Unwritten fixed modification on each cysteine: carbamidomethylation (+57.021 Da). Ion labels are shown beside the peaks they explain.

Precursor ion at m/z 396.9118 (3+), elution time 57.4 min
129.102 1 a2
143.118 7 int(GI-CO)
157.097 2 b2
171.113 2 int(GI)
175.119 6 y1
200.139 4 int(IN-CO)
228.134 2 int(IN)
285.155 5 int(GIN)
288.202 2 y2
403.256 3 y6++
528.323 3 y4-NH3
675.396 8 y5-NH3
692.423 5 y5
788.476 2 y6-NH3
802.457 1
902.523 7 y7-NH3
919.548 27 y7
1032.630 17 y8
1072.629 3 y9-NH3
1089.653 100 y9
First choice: VGINIFTRLR (very strong, 99%)
PTMs: none
Elemental formula: C54H93N17O13
Calculated monoisotopic mass: 1187.7139 Da
Precursor error: -0.3 ppm
Explained intensity: 99%
Backbone bonds with an ion: 7 of 9
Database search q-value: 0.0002
Protein's organism: Gallus gallus
Measured neutral mass: 1187.714 Da

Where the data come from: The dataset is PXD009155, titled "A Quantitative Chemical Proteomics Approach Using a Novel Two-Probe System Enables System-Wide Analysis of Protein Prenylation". Organisms in this study: Homo sapiens and Mus musculus. The protease used was trypsin. What were the spectra measured on? Q Exactive.